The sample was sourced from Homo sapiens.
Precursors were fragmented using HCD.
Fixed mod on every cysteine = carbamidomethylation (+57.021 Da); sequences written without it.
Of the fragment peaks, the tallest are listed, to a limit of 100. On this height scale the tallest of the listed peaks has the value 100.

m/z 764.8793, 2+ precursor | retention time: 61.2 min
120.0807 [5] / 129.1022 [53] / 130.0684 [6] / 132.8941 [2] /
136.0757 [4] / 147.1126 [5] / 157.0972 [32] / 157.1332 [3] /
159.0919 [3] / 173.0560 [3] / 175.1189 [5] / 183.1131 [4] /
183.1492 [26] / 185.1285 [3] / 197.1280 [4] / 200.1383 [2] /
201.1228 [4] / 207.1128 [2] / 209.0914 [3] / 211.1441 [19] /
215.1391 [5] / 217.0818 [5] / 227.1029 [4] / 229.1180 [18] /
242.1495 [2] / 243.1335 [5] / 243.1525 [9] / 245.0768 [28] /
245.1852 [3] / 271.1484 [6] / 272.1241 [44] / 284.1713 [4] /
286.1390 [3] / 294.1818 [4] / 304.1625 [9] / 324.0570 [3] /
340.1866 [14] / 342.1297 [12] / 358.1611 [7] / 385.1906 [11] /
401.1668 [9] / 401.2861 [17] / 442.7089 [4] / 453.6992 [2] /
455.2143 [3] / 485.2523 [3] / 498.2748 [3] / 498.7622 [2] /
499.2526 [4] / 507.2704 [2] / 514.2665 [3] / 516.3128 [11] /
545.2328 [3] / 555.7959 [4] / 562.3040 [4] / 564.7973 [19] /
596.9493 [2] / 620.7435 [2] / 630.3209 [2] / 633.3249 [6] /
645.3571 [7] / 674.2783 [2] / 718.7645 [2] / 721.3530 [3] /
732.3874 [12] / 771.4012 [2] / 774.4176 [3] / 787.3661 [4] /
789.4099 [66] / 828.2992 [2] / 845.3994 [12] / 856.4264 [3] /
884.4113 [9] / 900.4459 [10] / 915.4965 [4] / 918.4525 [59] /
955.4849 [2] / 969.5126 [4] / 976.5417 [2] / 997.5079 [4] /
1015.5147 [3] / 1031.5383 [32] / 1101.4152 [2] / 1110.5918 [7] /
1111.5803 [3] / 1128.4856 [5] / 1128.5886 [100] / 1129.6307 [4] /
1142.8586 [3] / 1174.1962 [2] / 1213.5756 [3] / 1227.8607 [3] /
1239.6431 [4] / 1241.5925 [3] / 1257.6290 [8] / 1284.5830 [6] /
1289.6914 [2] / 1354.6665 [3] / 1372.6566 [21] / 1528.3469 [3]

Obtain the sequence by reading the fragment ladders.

Converting the precursor at m/z 764.8793 (2+) to neutral mass gives 1527.744 Da.

y series, read from the C-terminus, starting from water plus a proton (19.018):
y2 245.1852: +226.1674 = maybe L/I + L/I
y3 401.2861: +156.1009 = R
y4 516.3128: +115.0267 = D
y5 645.3571: +129.0443 = E
y6 732.3874: +87.0303 = S
y7 789.4099: +57.0225 = G
y8 918.4525: +129.0426 = E
y9 1031.5383: +113.0858 = L/I
y10 1128.5886: +97.0503 = P
y11 1257.6290: +129.0404 = E
y12 1372.6566: +115.0276 = D
Last y ion to MH+: 156.09 = possibly R, or G + V (order not shown)

Stepping through the b ions from the N-terminus, beginning from a proton (1.007):
b ion 157.0972: +156.0899 = possibly R, or G + V (order not shown)
b ion 272.1241: +115.0269 = D
b ion 401.1668: +129.0427 = E
b ion 1284.5830: +883.4162 = an unassigned stretch
Last b ion to MH+ minus water: 226.16 = maybe L/I + L/I

So far the sequence reads (156.0899 Da)DEPLEGSEDR(226.1674 Da), with masses in place of the unread parts. Leu and Ile weigh the same, so both are written L.

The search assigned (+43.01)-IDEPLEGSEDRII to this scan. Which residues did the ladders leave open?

(+43.01)-I weighs 156.090, for the gap of 156.0899.
II weighs 226.168, for the gap of 226.1674.
Peptide mass: 1527.742 Da (calculated).

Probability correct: 99%
Labelled peaks:
a1+ 129.1022
b1+ 157.0972
internal PL-CO 183.1492
internal EP-H2O 209.0914
internal PL 211.1441
internal LE-CO 215.1391
internal SE 217.0818
internal EP 227.1029
internal LE 243.1335
internal DE 245.0768
y2+ 245.1852
b2+ 272.1241
internal EPL 340.1866
internal DEP 342.1297
b3+ 401.1668
y3+ 401.2861
internal DEPL 455.2143
y9-H2O++ 507.2704
y4+ 516.3128
y10-H2O++ 555.7959
y10++ 564.7973
y5+ 645.3571
y6+ 732.3874
y7-H2O+ 771.4012
y7+ 789.4099
y8-H2O+ 900.4459
y8+ 918.4525
y9+ 1031.5383
y10+ 1128.5886
y11+ 1257.6290
b11+ 1284.5830
y12+ 1372.6566